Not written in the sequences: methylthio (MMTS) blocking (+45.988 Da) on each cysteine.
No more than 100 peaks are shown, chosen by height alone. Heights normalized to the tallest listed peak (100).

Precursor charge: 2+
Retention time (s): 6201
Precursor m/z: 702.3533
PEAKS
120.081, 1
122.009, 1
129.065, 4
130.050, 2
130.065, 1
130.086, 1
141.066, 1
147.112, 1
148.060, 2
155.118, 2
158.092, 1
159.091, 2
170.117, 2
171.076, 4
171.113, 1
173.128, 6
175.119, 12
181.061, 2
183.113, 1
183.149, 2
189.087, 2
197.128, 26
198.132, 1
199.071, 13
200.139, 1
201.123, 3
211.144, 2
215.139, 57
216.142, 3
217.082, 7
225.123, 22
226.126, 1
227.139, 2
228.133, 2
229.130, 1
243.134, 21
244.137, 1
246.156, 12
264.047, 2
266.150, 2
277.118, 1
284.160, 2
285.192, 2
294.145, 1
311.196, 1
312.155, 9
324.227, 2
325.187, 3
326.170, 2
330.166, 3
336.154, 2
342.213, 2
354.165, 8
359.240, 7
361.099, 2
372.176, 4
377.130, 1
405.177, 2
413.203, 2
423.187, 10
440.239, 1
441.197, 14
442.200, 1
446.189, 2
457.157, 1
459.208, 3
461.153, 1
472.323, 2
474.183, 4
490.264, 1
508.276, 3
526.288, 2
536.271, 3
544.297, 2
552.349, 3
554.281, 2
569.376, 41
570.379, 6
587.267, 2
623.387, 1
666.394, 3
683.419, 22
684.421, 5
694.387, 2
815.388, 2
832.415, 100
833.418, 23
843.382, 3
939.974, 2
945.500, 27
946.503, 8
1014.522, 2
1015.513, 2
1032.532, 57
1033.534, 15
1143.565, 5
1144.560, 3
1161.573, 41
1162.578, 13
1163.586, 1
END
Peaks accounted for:
ion	m/z
y1+	175.119
y2+	246.156
y3+	359.240
y4+	472.323
y5+	569.376
y6+	683.419
y6++	342.213
y7+	832.415
y8+	945.500
y9+	1032.532
y10+	1161.573
b2+	243.134
b3+	372.176
b4+	459.208
y1-NH3+	158.092
y2-NH3+	229.130
y5-NH3+	552.349
y6-NH3+	666.394
y7-NH3+	815.388
y9-H2O+	1014.522
y9-NH3+	1015.513
y10-H2O+	1143.565
b2-H2O+	225.123
b3-H2O+	354.165
b4-H2O+	441.197
b5-H2O+	554.281
a2+	215.139
internal-SI-CO	173.128
internal-SI-H2O	183.113
internal-PI-CO	183.149
internal-ES-CO	189.087
internal-ES-H2O	199.071
internal-SI	201.123
internal-PI	211.144
internal-ES	217.082
internal-CN	264.047
internal-LES-H2O	312.155
internal-PII	324.227
internal-NPI	325.187
internal-LES	330.166
internal-CNP	361.099
internal-ICN	377.130
internal-ICNP	474.183
a2+ M+1	216.142
b2-H2O+ M+1	226.126
b2+ M+1	244.137
b4-H2O+ M+1	442.200
y5+ M+1	570.379
y6+ M+1	684.421
y7+ M+1	833.418
y8+ M+1	946.503
y9+ M+1	1033.534
y10-H2O+ M+1	1144.560
y10+ M+1	1162.578
y10+ M+2	1163.586
Interpretation: ELESICNPIIAR, probability 0.99
Mods: only the fixed ones; Formula: C59H102N16O19S2; Calculated mass: 1402.6949 Da; Precursor error: -2.0 ppm; Explained intensity: 85%; Bonds covered: 10 of 11; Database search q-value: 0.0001; Precursor neutral mass: 1402.692 Da

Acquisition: Source organism: Marchantia polymorpha. Proteins were cut into peptides with trypsin. Fragmentation was carried out by HCD, with Orbitrap Exploris 480 as the instrument.